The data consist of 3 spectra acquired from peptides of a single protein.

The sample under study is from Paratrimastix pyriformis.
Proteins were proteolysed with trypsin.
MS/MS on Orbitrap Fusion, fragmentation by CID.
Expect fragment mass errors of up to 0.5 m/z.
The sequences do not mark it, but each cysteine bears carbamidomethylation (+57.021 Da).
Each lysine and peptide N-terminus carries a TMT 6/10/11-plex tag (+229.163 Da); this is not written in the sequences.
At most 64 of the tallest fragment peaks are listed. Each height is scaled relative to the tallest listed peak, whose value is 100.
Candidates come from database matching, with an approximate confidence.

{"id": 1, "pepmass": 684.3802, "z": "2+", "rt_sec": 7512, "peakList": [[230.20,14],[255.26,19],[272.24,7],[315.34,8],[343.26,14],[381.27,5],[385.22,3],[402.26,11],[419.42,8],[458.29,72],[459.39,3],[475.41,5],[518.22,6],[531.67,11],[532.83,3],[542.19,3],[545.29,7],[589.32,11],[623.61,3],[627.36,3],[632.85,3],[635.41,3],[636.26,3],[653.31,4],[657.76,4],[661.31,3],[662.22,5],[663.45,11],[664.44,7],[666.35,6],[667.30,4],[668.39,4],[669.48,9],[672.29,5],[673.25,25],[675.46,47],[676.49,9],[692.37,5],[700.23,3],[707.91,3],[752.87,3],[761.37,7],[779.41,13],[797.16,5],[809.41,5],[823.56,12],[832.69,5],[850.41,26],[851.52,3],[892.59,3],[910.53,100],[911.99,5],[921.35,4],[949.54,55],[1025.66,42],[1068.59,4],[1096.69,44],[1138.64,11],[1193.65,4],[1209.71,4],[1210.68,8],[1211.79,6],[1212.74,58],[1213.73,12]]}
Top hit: LDSFSAVFPR, very strong, 99%
Fragment ions:
272.24 y2
419.42 y3
518.22 y4
589.32 y5
823.56 y7
910.53 y8
1025.66 y9
343.26 b1
458.29 b2
545.29 b3
692.37 b4
779.41 b5
850.41 b6
949.54 b7
1096.69 b8
1193.65 b9
255.26 y2-NH3
402.26 y3-NH3
892.59 y8-H2O
761.37 b5-H2O
315.34 a1
1068.59 a8
675.46 prec-H2O^2
459.39 b2 13C
851.52 b6 13C

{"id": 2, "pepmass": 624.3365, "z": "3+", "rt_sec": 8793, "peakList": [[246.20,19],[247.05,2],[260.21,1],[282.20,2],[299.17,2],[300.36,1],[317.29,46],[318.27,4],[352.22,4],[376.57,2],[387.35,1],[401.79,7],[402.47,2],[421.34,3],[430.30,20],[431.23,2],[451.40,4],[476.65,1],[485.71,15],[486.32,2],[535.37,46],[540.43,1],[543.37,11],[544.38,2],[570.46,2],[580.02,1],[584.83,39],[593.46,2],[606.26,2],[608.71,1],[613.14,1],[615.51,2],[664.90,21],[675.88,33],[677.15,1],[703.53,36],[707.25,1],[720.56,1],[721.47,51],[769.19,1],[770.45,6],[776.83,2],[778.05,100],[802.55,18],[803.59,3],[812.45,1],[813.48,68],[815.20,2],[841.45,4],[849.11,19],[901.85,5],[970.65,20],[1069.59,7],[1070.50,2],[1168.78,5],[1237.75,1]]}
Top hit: YFTEAEVVCLLAAR, very strong, 99%
Fragment ions:
246.20 y2
317.29 y3
430.30 y4
543.37 y5
703.53 y6
352.22 y6^2
802.55 y7
401.79 y7^2
451.40 y8^2
770.45 b4
841.45 b5
421.34 b5^2
970.65 b6
485.71 b6^2
1069.59 b7
535.37 b7^2
1168.78 b8
584.83 b8^2
664.90 b9^2
721.47 b10^2
778.05 b11^2
813.48 b12^2
849.11 b13^2
431.23 y4 13C
544.38 y5 13C
803.59 y7 13C
1070.50 b7 13C

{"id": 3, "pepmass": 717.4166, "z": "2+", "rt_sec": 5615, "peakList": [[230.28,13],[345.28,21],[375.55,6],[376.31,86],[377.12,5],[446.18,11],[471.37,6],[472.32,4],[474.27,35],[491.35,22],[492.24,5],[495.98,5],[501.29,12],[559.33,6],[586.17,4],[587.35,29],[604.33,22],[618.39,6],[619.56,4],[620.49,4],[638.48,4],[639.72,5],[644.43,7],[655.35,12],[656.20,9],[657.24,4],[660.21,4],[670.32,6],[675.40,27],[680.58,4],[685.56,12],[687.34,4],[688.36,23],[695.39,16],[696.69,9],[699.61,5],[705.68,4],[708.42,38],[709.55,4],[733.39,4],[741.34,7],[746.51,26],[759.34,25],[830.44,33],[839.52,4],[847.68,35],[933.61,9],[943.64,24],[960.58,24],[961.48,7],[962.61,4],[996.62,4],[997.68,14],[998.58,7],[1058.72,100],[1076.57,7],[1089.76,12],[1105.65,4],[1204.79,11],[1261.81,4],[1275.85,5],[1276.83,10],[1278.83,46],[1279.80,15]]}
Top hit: DELTAAIDK, very strong, 99%
Fragment ions:
376.31 y1
491.35 y2
604.33 y3
675.40 y4
746.51 y5
847.68 y6
960.58 y7
1089.76 y8
345.28 b1
474.27 b2
587.35 b3
688.36 b4
759.34 b5
830.44 b6
943.64 b7
1058.72 b8
670.32 b4-H2O
741.34 b5-H2O
446.18 a2
559.33 a3
708.42 prec-H2O^2
377.12 y1 13C
492.24 y2 13C
961.48 y7 13C

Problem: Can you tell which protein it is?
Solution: E3 ubiquitin-protein ligase HERC2 (PAPYR_6903, A0ABQ8UH86).